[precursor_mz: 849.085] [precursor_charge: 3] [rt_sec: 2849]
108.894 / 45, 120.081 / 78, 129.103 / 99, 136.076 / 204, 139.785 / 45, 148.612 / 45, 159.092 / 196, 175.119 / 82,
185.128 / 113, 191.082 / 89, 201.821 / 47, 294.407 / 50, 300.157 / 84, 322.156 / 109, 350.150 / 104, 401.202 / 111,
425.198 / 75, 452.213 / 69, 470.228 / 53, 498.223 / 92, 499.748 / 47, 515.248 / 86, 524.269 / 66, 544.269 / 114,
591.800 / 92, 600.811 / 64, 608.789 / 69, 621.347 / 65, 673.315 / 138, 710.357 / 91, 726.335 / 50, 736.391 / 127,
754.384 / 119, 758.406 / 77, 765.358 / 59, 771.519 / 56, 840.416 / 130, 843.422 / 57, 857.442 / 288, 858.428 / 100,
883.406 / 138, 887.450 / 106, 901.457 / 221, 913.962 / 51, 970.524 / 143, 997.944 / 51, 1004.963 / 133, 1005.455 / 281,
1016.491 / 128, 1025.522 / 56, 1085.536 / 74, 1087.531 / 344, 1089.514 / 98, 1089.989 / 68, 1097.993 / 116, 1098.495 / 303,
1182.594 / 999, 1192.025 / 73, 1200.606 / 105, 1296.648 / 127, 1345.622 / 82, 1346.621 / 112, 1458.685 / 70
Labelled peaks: 175.119 (y(1) +R); 621.347 (y(4) +FLW); 758.406 (y(5) +H); 887.450 (y(6) +E); 1016.491 (y(7) +E); 1200.606 (y(9) +IA); 600.811 (y(9)++); 754.384 (b(7)); 901.457 (b(8) +F); 1087.531 (b(9) +W); 544.269 (b(9)++); 608.789 (b(10)++ +E); 1345.622 (b(11) +E); 673.315 (b(11)++); 1458.685 (b(12) +I); 765.358 (b(13)++ +A); 499.748 (y(7)-H2O++); 1182.594 (y(9)-H2O); 591.800 (y(9)-H2O++); 185.128 (internal-IA); 120.081 (imm F); 159.092 (imm W); 1346.621 (b(11) isotope)
Candidate: SVRNPEAFWEEIAEEHFLWR
Reliability: 99%
PTMs: none | Molecular formula: C118H165N31O33 | Theoretical neutral mass: 2544.2186 Da | Explained intensity: 46% | Backbone bonds with an ion: 11 of 19 | Protein match: Acetate--CoA ligase (Celly_1908, F0RCN4) | Taxon: Cellulophaga lytica | Residues the ladder does not order: S1-A7, F17-W19

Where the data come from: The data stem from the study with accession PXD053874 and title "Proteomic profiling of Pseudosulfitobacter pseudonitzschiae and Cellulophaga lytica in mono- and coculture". Species listed for the study: Cellulophaga lytica and Pseudosulfitobacter pseudonitzschiae. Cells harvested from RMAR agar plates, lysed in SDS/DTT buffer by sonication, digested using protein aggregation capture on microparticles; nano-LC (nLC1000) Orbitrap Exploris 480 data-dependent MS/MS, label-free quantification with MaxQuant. Sample conditions: material: cells from agar colonies; medium: RMAR agar (1.2% agar). Cleaved with trypsin. Measured on Orbitrap Exploris 480 (HCD).